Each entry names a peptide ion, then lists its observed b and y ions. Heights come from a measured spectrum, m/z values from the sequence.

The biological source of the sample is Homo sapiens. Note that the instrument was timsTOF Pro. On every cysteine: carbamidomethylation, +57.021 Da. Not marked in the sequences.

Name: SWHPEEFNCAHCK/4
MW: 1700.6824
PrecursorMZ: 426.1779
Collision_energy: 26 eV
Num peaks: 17
307.143 31 y2
319.140 85 b5^2
395.160 64 y6^2
411.178 59 b3
444.202 64 y3
508.230 13 b4
515.240 14 y4
533.216 56 y8^2
594.232 58 b9^2
637.273 45 b5
646.263 100 y10^2
675.270 27 y5
766.315 28 b6
789.313 39 y6
936.381 35 y7
1065.424 38 y8
1194.467 14 y9

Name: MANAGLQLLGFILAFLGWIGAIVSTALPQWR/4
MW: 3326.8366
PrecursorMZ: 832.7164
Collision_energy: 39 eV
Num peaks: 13
388.165 100 b4
489.257 12 y3
558.270 48 b6
586.310 79 y4
686.329 42 b7
699.394 28 y5
770.431 35 y6
799.413 43 b8
871.478 12 y7
912.497 63 b9
958.510 28 y8
1057.579 35 y9
1106.636 12 y20^2

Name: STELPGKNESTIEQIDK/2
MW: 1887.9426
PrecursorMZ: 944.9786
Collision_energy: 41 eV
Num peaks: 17
262.140 75 y2
318.130 92 b3
375.224 100 y3
431.214 96 b4
503.282 71 y4
632.325 44 y5
713.383 49 b7
745.409 35 y6
827.426 27 b8
846.457 41 y7
933.489 81 y8
956.468 32 b9
1144.548 12 b11
1176.574 55 y10
1257.632 65 b12
1458.743 12 y13
1514.733 43 b14

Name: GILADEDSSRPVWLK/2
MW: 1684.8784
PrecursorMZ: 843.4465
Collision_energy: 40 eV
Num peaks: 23
260.197 36 y2
284.197 77 b3
355.234 12 b4
446.276 100 y3
470.261 33 b5
545.345 19 y4
599.304 50 b6
642.397 69 y5
714.330 35 b7
798.498 17 y6
801.362 5 b8
885.531 24 y7
888.395 37 b9
972.562 32 y8
1044.496 29 b10
1087.589 42 y9
1216.632 26 y10
1240.617 37 b12
1331.659 18 y11
1402.696 6 y12
1426.696 22 b13
1515.780 10 y13
1539.780 33 b14